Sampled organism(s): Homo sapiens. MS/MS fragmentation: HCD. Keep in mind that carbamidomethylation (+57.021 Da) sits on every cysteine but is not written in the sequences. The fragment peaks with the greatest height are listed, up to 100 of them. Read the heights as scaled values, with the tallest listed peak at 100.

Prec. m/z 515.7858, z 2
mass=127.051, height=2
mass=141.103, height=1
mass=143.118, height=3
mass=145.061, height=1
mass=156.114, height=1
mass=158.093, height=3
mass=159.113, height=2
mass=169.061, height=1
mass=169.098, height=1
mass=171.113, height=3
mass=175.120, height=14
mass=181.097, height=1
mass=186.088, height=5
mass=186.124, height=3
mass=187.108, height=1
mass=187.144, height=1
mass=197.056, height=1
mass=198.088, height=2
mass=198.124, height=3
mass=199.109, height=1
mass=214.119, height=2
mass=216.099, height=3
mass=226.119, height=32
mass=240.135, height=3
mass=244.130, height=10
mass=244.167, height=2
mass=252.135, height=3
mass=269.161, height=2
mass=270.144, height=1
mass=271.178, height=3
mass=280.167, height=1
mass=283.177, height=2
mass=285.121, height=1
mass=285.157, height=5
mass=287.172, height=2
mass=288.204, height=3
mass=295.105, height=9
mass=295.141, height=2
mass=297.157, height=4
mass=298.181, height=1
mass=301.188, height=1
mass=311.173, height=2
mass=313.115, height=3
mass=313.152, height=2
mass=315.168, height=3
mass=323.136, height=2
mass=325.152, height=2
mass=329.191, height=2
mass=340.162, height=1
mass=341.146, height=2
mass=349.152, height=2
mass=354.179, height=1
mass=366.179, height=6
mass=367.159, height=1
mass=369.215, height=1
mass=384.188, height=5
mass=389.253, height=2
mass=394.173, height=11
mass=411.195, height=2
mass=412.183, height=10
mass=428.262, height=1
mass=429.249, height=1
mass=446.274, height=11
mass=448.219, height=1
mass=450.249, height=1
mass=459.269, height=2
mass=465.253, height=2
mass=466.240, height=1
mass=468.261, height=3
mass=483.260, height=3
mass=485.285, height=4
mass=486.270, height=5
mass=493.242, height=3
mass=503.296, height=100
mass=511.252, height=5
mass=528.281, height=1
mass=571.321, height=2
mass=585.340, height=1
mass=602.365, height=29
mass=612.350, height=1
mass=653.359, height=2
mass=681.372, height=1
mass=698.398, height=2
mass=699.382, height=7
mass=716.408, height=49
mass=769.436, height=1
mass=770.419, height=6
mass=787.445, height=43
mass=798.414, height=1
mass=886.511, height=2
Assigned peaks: 175.12 = y1 | 288.20 = y2 | 389.25 = y3 | 446.27 = y4 | 503.30 = y5 | 602.37 = y6 | 716.41 = y7 | 787.45 = y8 | 886.51 = y9 | 145.06 = b2 | 244.13 = b3 | 315.17 = b4 | 528.28 = b6 | 158.09 = y1-NH3 | 271.18 = y2-NH3 | 428.26 = y4-H2O | 429.25 = y4-NH3 | 485.29 = y5-H2O | 486.27 = y5-NH3 | 585.34 = y6-NH3 | 698.40 = y7-H2O | 699.38 = y7-NH3 | 769.44 = y8-H2O | 770.42 = y8-NH3 | 127.05 = b2-H2O | 226.12 = b3-H2O | 297.16 = b4-H2O | 412.18 = b5-NH3 | 511.25 = b6-NH3 | 287.17 = a4 | 143.12 = internal VA-CO | 159.11 = internal SV-CO | 169.10 = internal SV-H2O | 171.11 = internal VA | 186.09 = internal AN | 186.12 = internal NV-CO | 187.11 = internal SV | 198.09 = internal GGT-H2O | 214.12 = internal NV | 216.10 = internal GGT | 285.16 = internal VAN
Sequence: GSVANVGGTLR
Certainty: confident
Chemical formula: C42H75N15O15
Calculated monoisotopic mass: 1029.5567 Da
Cleavages seen: 9 of 10
Taxon: Homo sapiens